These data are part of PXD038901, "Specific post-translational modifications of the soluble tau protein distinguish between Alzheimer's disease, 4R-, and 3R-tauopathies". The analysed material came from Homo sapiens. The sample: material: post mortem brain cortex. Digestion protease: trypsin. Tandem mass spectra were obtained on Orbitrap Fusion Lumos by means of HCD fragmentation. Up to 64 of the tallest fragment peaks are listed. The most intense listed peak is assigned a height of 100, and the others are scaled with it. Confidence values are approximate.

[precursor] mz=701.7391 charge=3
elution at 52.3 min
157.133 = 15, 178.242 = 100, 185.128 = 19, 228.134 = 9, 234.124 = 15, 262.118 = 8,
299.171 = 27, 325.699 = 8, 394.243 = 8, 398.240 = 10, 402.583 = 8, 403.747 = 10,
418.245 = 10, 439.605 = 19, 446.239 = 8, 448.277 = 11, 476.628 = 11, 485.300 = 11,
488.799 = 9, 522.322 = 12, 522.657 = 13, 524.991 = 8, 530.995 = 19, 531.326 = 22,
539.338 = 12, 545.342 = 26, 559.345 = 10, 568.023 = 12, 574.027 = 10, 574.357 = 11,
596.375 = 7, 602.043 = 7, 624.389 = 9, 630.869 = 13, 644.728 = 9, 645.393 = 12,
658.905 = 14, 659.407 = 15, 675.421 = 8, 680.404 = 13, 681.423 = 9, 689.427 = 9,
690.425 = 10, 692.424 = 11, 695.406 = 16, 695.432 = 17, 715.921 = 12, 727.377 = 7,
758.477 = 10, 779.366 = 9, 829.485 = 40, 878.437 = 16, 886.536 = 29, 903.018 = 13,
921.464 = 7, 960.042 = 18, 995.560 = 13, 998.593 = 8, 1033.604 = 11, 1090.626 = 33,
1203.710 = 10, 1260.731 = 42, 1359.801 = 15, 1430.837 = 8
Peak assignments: 157.133 -> a2, 185.128 -> b2, 228.134 -> internal GGL, 262.118 -> internal FGG, 299.171 -> b3, 418.245 -> a4, 446.239 -> b4, 574.357 -> y5, 630.869 -> y13++, 645.393 -> y6, 680.404 -> y14++, 715.921 -> y15++, 727.377 -> b8-NH3, 758.477 -> y7, 829.485 -> y18++, 886.536 -> y9, 903.018 -> y19++, 960.042 -> y20++, 995.560 -> y21++, 1033.604 -> y10, 1090.626 -> y11, 1203.710 -> y12, 1260.731 -> y13, 1359.801 -> y14, 1430.837 -> y15
ID: LANFGGLAVGLGFGALAEVAKK (firm, 99%)
Modifications: none
Calculated mass: 2102.1888 Da
Precursor mass error: +3.2 ppm
Share of listed intensity explained: 43%
Bond coverage: 14 of 21
Taxon: Homo sapiens
Order not fixed by the main ion series: G5-L7, G14-A15, E18-K22